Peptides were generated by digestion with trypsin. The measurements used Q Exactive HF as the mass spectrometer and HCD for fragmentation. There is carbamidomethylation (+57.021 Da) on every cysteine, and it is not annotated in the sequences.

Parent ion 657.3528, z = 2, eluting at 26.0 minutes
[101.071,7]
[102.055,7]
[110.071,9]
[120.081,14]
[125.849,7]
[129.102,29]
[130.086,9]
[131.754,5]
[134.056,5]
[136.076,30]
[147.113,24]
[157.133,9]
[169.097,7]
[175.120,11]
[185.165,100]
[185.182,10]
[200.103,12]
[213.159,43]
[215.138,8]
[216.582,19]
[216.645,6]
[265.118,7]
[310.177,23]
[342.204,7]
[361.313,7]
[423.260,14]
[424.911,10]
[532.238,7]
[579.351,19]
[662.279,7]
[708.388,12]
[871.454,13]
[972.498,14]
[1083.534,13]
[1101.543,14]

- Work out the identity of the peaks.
  y1 147.113; y2 310.177; y3 423.260; y5 579.351; y6 708.388; y7 871.454; y8 972.498; y9 1101.543; b2 213.159; b3 342.204; y1-H2O 129.102; y1-NH3 130.086; y9-H2O 1083.534; a2 185.165; int(TY) 265.118; immonium E 102.055; immonium Y 136.076

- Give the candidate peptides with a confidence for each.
    VLETYEGVIYK - 99%

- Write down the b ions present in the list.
  b2 and b3.

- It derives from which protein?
  Uncharacterized protein (H312_02789, A0A059EYM2), residues 246 to 256.

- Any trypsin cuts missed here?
  The peptide contains none.

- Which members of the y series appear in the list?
  y1, y2, y3, y5, y6, y7, y8 and y9.